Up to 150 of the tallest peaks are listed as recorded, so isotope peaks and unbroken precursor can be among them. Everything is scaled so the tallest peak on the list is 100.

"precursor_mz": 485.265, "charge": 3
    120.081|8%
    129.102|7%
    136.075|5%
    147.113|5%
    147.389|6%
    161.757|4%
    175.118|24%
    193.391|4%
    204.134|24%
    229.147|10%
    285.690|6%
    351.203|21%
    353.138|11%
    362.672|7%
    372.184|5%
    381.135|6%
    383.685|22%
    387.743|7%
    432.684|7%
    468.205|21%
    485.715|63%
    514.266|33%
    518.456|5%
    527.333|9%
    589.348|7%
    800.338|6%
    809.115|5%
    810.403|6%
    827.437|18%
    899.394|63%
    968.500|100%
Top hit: IRNTLNDIYFGK [strong, 90%]
Formula: C66H104N18O19
Calculated monoisotopic mass: 1452.7725 Da
Share of listed intensity explained: 23%
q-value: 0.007
Observed mass: 1452.773 Da
Residues the ladder does not order: I1-D7
Assignments: y1 at 147.113; y2 at 204.134; y3 at 351.203; y4 at 514.266; b7 at 827.437; y1-18 at 129.102; immonium F at 120.081; immonium Y at 136.075

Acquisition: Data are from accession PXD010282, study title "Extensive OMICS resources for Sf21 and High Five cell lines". The study covers Spodoptera frugiperda and Trichoplusia ni. Sample details: strain: High Five; material: cells; extract: tryptic peptides, high pH reversed-phase prefractionated; method: MaxQuant Andromeda peak list, HCD FTMS. The digestion used trypsin. Fragments with a clear isotope pattern were recalculated as singly charged ions.